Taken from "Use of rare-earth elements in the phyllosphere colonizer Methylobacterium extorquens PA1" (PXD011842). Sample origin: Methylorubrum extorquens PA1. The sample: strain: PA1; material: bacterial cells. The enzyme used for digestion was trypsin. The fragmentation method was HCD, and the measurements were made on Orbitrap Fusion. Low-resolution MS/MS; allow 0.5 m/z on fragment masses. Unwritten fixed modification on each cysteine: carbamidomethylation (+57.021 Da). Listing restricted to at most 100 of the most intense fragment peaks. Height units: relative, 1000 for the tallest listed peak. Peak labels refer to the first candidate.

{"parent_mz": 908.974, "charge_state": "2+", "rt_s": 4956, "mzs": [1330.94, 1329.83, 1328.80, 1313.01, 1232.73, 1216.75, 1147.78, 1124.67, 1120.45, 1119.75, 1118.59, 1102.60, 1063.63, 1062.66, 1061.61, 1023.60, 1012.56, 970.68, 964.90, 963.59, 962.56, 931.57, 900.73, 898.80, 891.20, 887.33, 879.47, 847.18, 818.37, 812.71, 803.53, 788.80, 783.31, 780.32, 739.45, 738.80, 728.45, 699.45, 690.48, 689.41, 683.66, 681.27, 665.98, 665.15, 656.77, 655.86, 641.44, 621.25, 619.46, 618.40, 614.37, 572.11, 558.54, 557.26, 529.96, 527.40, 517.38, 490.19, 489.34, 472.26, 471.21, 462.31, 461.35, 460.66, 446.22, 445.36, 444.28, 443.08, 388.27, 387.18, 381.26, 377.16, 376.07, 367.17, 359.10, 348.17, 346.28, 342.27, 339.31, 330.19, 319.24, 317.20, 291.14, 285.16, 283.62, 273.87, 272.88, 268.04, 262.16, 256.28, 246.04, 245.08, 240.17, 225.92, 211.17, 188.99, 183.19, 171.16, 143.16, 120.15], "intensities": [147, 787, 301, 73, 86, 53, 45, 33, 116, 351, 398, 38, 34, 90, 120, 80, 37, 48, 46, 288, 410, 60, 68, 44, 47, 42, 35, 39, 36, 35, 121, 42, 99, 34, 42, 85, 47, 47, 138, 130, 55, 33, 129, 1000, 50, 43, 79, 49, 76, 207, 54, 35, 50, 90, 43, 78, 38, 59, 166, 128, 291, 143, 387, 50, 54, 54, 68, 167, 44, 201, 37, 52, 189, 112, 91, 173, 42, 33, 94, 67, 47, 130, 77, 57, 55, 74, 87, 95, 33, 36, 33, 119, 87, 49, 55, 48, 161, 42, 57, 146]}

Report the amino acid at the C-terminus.
R (arginine).

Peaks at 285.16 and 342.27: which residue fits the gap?
Delta = 57.11; match: glycine (G) (residue mass 57.02).

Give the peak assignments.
{"317.20": "y3 +AAR", "517.38": "y5 +AE", "618.40": "y6 +T", "689.41": "y7 +A", "962.56": "y9 +CL", "1061.61": "y10 +V", "1118.59": "y11 +G", "1328.80": "y13 +PL", "665.15": "y13^2", "738.80": "y14^2 +F", "171.16": "b2 +GI", "285.16": "b4 +GG", "342.27": "b5 +G", "489.34": "b6 +F", "699.45": "b8 +PL", "471.21": "b6-18", "143.16": "a2", "461.35": "a6", "728.45": "a9", "120.15": "imm(F)", "490.19": "b6+i", "619.46": "y6+i", "963.59": "y9+i", "1062.66": "y10+i", "1119.75": "y11+i"}

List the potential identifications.
GIGGGFPLGVCLATAEAAR
Reliability: confident